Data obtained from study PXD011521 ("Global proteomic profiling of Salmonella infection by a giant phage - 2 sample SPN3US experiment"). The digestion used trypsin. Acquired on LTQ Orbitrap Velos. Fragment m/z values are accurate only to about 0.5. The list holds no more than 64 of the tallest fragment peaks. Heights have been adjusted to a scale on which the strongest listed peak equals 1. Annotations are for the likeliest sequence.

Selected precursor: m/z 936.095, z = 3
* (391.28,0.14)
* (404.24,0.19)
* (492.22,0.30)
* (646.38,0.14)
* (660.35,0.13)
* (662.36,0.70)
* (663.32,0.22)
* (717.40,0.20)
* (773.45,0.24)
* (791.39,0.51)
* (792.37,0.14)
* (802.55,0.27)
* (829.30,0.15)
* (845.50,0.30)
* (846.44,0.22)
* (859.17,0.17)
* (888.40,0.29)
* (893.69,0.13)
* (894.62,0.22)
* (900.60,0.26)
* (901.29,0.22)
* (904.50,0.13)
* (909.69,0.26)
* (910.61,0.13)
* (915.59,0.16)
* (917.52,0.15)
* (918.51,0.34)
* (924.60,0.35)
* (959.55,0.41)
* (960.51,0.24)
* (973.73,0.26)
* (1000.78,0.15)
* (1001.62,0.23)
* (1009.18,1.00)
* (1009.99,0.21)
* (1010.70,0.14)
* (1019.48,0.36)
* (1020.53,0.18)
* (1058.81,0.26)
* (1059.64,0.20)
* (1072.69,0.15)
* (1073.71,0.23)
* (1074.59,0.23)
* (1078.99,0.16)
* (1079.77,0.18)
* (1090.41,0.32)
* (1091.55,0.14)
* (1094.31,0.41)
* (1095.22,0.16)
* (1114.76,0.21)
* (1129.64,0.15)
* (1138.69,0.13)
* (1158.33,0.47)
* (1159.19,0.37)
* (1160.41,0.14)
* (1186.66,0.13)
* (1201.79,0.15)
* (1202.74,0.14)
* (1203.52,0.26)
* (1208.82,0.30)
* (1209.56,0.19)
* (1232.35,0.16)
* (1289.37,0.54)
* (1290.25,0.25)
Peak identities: 391.28 is y_3+ +DEK, 492.22 is y_4+ +T, 662.36 is y_6+ +GL, 791.39 is y_7+ +E, 904.50 is y_8+ +I, 1019.48 is y_9+ +D, 1090.41 is y_10+ +A, 717.40 is y_13++ +DDL, 924.60 is y_17++, 1138.69 is y_21++, 660.35 is b_6+, 888.40 is b_8+ +DL, 959.55 is b_9+ +A, 859.17 is b_16++, 894.62 is b_17++ +A, 1158.33 is b_22++, 1208.82 is b_23++ +T, 802.55 is y_15++ or b_15++, 1203.52 is b_11+ or y_11+, 663.32 is y_6+ 13C, 792.37 is y_7+ 13C, 960.51 is b_9+ 13C, 1020.53 is y_9+ 13C, 1091.55 is y_10+ 13C
Best match: GVC(cam)TLEDLADQ(deam)GIDDLADIEGLTDEK [0.60] or GVC(cam)TLEDLADQGIDDLADIEGLTDEK at M+1 [0.25]
The 1 Da shift has two readings: isotope or deamidation.